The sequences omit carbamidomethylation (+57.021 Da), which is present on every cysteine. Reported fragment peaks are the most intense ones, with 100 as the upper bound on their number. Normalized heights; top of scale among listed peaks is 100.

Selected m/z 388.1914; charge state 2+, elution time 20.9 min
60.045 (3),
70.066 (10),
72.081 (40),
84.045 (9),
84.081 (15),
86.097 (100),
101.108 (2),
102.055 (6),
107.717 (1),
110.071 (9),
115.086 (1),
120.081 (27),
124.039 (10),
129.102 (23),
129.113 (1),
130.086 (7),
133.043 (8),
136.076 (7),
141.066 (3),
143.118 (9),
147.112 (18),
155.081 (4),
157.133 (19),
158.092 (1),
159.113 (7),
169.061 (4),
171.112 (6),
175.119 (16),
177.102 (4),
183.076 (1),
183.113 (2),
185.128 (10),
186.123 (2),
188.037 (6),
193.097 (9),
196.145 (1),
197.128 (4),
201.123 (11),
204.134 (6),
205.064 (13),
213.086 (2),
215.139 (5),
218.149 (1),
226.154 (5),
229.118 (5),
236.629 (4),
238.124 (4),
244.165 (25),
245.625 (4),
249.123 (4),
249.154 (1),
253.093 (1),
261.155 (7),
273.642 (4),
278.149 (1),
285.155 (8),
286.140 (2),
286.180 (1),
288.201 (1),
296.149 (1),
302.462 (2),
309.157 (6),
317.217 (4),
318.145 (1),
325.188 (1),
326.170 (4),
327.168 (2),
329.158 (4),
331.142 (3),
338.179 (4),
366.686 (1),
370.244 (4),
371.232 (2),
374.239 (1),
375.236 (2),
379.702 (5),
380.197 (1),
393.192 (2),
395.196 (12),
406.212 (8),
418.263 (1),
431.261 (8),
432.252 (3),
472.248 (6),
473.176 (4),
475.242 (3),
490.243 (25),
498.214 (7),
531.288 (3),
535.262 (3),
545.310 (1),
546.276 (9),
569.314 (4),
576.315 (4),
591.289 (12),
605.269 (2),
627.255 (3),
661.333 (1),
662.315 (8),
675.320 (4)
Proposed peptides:
  LGDPSMR, more likely than not
Measured neutral mass: 774.368 Da
Peak assignments:
| m/z | ion |
|---|---|
| 86.097 | L/I immonium |
| 490.243 | y4 |
| 175.119 | y1 |
| 70.066 | P immonium |
| 143.118 | a2 |
| 171.112 | b2 |
| 245.625 | y4^2+ |
| 60.045 | S immonium |
| 286.140 | b3 |
| 393.192 | y3 |
| 605.269 | y5 |
| 158.092 | y1-17 |
| 129.113 | R immonium |

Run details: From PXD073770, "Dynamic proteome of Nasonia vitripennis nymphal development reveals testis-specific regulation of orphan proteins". The sample was obtained from Nasonia vitripennis. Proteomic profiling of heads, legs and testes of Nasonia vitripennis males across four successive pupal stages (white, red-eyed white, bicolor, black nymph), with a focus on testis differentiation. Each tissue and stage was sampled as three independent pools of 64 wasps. Digestion of the proteins employed trypsin. MS/MS acquired on Q Exactive HF.